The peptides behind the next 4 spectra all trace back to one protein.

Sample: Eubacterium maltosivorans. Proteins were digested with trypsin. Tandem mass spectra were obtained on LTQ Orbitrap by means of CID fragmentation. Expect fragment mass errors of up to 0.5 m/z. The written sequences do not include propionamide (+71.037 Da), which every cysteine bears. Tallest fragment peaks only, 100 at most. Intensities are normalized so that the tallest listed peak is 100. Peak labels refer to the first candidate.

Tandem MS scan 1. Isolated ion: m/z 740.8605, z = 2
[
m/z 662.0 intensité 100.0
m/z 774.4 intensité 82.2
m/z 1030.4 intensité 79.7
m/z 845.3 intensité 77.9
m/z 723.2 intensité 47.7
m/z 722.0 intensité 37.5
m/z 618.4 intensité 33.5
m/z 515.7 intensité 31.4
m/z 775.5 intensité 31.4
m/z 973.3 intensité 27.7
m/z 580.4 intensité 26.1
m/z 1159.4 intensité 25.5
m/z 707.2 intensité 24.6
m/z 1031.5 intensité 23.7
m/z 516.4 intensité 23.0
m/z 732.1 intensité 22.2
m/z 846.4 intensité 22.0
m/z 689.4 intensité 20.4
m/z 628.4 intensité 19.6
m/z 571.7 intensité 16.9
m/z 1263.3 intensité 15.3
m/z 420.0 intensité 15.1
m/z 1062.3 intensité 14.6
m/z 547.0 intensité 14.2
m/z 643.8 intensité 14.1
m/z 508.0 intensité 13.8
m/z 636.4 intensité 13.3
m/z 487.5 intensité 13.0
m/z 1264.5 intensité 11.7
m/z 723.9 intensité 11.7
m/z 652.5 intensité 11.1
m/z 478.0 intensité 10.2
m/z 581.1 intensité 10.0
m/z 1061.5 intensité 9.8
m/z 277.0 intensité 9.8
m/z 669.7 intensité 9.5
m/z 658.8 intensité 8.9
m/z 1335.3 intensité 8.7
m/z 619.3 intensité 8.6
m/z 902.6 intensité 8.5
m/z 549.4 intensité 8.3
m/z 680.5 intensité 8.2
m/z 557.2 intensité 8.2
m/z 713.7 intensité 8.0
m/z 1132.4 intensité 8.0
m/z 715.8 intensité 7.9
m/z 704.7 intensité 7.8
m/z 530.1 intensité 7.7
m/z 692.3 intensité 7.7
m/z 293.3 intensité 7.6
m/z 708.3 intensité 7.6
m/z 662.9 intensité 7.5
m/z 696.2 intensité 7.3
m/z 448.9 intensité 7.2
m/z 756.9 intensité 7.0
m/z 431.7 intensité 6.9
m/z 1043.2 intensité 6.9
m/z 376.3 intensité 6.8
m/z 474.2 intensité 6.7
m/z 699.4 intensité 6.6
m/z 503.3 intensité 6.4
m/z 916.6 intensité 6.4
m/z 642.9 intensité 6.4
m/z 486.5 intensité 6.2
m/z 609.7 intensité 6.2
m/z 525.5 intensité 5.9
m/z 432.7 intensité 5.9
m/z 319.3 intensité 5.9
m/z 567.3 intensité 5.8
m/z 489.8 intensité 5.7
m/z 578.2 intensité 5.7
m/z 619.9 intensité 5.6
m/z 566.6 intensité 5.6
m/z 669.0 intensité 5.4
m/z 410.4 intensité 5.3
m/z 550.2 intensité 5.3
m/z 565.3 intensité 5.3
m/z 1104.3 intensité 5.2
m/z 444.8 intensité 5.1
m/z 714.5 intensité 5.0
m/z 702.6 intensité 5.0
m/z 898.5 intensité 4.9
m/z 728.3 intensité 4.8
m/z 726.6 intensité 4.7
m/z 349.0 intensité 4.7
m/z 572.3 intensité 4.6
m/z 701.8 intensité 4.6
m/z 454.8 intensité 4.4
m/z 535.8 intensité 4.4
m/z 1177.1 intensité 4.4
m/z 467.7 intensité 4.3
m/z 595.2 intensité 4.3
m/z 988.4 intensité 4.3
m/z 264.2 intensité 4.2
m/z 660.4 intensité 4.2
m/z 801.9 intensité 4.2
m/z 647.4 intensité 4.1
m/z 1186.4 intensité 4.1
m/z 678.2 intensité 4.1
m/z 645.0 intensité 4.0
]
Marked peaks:
349.0 → y3+
420.0 → y4+
508.0 → b5+
515.7 → y11++
547.0 → b6-H2O+
580.4 → y12++
662.0 → y13++
707.2 → b8+
708.3 → b8+ M+1
774.4 → y7+
775.5 → y7+ M+1
845.3 → y8+
846.4 → y8+ M+1
973.3 → y10+
1030.4 → y11+
1031.5 → y11+ M+1
1061.5 → b11+
1132.4 → b12+
1159.4 → y12+
1263.3 → b13+
Likeliest peptide: SAYEGGAAPKEAMAK
Certainty: 0.99

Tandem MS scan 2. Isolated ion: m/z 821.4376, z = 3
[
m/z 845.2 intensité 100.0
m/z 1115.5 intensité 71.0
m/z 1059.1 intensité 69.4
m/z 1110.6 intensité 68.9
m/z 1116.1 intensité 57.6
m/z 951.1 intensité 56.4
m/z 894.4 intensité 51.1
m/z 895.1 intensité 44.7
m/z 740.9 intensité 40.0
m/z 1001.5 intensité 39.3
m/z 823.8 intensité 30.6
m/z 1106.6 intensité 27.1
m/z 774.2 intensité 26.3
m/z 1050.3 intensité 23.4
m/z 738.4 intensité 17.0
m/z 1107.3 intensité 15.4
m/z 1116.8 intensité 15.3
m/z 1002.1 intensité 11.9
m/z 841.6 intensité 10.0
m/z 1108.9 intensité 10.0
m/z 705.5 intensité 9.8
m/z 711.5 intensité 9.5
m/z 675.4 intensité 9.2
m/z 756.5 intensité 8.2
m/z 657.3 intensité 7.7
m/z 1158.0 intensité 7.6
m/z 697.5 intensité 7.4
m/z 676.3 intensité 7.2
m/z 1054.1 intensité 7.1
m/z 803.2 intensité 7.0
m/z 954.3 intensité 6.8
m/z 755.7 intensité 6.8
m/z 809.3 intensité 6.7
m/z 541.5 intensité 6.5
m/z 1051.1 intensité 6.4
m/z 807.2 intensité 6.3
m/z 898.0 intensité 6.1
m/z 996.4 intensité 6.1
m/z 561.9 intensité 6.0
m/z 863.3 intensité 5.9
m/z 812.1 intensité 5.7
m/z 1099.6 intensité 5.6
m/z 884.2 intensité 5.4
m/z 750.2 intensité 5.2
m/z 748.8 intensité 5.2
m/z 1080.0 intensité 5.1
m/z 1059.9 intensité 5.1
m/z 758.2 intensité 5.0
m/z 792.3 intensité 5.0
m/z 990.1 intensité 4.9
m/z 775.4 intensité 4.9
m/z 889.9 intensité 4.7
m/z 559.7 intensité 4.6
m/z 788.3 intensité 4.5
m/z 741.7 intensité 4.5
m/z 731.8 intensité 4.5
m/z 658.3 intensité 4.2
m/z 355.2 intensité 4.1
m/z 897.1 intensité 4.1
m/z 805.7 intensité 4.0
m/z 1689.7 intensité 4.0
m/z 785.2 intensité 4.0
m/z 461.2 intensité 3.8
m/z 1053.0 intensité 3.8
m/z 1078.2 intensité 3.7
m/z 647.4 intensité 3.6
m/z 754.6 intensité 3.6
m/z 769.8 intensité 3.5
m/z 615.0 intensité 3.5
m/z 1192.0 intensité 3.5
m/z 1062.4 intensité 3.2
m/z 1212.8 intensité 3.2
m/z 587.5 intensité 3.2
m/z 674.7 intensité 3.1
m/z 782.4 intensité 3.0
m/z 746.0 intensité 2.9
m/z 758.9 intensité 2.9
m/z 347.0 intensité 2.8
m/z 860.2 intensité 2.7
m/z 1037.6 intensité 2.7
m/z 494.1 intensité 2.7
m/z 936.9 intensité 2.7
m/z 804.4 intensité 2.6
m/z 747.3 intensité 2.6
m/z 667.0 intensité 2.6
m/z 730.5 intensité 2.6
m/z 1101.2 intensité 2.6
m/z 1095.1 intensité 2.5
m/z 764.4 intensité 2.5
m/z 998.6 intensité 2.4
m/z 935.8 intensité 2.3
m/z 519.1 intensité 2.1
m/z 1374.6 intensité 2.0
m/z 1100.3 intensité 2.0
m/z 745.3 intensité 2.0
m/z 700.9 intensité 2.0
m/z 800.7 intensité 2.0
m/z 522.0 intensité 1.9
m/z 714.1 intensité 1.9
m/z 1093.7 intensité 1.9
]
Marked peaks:
461.2 → b4+
657.3 → b6-H2O+
658.3 → b6-H2O+ M+1
675.4 → b6+
711.5 → y14++
756.5 → b7-H2O+
774.2 → b7+
792.3 → y8+
845.2 → y17++
863.3 → y9+
894.4 → y18++
951.1 → y19++
1001.5 → y20++
1050.3 → y21-H2O++
1059.1 → y21++
1106.6 → y22-H2O++
1115.5 → y22++
Likeliest peptide: TMLDTLVPAVETLKSAYEGGAAPK
Certainty: 0.99

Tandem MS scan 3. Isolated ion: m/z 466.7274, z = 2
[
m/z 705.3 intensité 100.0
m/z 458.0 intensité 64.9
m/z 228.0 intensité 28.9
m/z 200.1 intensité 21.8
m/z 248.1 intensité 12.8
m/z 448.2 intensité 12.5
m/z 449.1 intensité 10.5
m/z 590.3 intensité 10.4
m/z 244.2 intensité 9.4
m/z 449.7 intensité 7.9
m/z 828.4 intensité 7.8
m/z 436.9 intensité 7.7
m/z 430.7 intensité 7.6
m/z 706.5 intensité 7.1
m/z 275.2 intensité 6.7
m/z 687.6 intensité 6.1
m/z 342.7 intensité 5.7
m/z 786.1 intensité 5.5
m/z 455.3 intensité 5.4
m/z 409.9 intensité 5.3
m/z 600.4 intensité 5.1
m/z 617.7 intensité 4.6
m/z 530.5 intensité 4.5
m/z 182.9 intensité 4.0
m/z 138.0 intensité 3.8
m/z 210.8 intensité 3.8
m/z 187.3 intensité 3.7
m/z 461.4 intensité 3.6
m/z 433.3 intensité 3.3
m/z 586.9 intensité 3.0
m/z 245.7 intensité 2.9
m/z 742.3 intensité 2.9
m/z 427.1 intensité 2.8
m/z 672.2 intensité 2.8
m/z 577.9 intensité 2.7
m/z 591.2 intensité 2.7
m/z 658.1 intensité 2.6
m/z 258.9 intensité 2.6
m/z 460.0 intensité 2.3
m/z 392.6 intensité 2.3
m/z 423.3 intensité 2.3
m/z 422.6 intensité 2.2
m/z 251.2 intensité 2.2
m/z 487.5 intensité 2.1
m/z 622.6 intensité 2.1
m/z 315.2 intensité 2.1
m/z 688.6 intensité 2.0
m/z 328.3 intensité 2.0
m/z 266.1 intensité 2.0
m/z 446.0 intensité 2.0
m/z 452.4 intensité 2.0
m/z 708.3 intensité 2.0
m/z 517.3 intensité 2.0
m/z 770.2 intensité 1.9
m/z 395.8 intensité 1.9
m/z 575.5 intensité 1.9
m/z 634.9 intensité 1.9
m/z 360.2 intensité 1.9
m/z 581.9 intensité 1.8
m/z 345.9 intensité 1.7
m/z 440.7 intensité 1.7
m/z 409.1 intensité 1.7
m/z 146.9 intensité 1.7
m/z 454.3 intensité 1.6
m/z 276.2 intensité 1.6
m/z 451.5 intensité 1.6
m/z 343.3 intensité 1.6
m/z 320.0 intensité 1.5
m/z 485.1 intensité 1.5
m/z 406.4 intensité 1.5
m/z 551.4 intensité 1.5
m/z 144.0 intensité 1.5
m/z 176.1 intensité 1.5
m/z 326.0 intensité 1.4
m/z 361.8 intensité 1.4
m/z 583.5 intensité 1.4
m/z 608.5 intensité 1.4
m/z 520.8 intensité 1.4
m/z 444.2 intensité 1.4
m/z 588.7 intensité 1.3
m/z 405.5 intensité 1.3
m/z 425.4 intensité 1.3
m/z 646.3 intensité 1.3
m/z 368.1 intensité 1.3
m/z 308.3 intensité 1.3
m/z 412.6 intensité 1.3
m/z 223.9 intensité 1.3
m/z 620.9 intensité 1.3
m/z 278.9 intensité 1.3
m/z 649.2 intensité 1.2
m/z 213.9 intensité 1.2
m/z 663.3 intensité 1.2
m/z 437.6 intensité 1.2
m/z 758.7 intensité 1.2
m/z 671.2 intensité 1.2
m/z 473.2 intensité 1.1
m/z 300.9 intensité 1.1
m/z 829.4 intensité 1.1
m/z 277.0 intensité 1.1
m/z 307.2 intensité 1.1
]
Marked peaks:
200.1 → a2+
228.0 → b2+
275.2 → y2+
315.2 → a3+
458.0 → precursor-H2O++
590.3 → y4+
591.2 → y4+ M+1
658.1 → b5+
705.3 → y5+
706.5 → y5+ M+1
786.1 → b6+
Likeliest peptide: NLDEWQK
Certainty: 0.99

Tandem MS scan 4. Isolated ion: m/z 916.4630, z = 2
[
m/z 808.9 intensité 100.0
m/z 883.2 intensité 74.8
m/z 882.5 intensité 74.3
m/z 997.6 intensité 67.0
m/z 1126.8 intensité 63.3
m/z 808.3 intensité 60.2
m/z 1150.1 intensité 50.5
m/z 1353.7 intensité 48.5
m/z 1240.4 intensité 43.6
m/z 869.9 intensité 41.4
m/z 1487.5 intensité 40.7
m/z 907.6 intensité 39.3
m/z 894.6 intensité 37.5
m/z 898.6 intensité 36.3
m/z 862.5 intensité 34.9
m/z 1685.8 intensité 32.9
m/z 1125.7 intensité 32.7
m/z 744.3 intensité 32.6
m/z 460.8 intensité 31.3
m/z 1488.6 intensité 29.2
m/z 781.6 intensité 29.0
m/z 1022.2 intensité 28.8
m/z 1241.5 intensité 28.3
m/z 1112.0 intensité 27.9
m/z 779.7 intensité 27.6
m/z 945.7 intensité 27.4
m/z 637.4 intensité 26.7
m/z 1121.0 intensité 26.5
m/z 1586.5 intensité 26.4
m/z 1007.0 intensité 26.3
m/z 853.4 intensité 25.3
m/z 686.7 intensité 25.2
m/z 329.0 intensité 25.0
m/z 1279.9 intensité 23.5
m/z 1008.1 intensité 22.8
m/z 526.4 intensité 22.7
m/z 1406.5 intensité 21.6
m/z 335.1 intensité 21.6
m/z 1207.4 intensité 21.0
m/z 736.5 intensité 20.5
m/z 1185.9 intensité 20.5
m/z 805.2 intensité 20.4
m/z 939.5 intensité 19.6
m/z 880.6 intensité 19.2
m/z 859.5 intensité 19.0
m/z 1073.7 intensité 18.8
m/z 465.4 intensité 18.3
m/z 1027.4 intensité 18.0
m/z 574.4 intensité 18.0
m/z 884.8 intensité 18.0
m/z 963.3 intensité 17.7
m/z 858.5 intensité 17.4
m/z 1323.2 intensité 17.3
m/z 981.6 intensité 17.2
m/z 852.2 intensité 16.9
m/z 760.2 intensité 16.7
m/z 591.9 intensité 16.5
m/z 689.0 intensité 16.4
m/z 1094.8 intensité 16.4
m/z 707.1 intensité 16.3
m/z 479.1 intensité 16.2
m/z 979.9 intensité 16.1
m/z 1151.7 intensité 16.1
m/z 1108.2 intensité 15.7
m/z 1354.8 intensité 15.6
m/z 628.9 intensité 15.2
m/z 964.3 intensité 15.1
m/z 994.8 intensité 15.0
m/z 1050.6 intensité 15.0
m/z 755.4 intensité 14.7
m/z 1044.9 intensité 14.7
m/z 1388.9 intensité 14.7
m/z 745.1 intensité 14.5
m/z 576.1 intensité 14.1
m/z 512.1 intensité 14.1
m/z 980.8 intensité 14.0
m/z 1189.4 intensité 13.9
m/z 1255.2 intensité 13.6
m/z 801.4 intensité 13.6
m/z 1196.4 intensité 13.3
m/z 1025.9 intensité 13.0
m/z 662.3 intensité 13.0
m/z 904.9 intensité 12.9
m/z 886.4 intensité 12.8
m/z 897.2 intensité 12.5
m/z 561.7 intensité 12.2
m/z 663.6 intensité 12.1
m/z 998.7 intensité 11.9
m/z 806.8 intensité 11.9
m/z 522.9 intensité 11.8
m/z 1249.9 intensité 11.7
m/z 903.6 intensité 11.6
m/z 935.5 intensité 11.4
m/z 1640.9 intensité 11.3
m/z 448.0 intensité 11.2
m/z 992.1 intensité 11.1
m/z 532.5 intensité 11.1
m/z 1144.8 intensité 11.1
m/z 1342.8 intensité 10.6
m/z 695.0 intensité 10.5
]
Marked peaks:
479.1 → b4+
574.4 → b5-H2O+
744.3 → b12++
808.9 → y13++
907.6 → precursor-H2O++
997.6 → y8+
998.7 → y8+ M+1
1125.7 → y9+
1126.8 → b9+
1240.4 → y10+
1241.5 → y10+ M+1
1353.7 → y11+
1354.8 → y11+ M+1
1487.5 → b12+
1488.6 → b12+ M+1
1685.8 → b14+
Likeliest peptide: SEYVLDKQYFVDVVK
Certainty: 0.90

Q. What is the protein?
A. phosphoenolpyruvate--glycerone phosphotransferase (dhaL, A0A4V1GM94).

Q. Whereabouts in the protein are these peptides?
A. SEYVLDKQYFVDVVK (2-16), NLDEWQK (55-61), TMLDTLVPAVETLKSAYEGGAAPK (135-158), SAYEGGAAPKEAMAK (149-163).

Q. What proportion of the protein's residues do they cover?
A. They cover 24% of the protein, 51 of its 215 residues.